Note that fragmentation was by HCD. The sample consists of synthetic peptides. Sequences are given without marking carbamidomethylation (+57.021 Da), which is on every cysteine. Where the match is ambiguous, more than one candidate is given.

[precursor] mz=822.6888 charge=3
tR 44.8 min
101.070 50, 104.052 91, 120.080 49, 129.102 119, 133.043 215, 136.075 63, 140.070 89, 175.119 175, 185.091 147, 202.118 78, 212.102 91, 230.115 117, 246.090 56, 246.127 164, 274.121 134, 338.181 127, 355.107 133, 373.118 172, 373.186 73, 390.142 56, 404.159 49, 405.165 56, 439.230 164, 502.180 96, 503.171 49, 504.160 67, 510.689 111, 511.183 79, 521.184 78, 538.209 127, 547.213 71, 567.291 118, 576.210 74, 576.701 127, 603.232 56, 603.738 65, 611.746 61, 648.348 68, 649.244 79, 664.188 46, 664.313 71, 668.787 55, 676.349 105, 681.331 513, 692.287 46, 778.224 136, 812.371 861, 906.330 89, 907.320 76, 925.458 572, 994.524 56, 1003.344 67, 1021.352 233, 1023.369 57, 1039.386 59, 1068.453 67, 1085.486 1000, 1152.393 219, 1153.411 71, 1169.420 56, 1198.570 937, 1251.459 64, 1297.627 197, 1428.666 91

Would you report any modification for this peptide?
No reportable modification.

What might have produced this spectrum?
QTCMCDKNMVLCLMNQTYR (99%)

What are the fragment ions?
1085.486 (y8), 1198.570 (y9), 812.371 (y6), 925.458 (y7), 681.331 (y5), 1021.352 (b8-NH3), 1152.393 (b9-NH3), 133.043 (immonium C(cam)), 1297.627 (y10), 175.119 (y1), 373.118 (b3-NH3), 439.230 (y3), 246.127 (int LC-CO), 778.224 (b6-H2O), 274.121 (int LC), 338.181 (y2), 576.701 (b9-NH3(2+)), 567.291 (y4), 230.115 (b2), 510.689 (b8-H2O(2+)), 104.052 (immonium M), 1428.666 (y11), 212.102 (b2-H2O), 906.330 (b7-H2O), 511.183 (b8-NH3(2+)), 521.184 (b4), 202.118 (a2), 907.320 (b7-NH3), 576.210 (b9-H2O(2+)), 664.313 (y5-NH3), 1068.453 (y8-NH3), 504.160 (b4-NH3), 1251.459 (b10-NH3), 136.075 (immonium Y), 1169.420 (b9), 246.090 (int NM), 390.142 (b3), 405.165 (int CLM), 101.070 (a1), 503.171 (b4-H2O), 404.159 (int CDK), 664.188 (b5-NH3)

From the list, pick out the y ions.
y1, y2, y3, y4, y5, y6, y7, y8, y9, y10 and y11.

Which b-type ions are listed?
b2, b3, b4 and b9.

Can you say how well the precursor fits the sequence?
A theoretical m/z of 822.6890 puts the error at -0.3 ppm.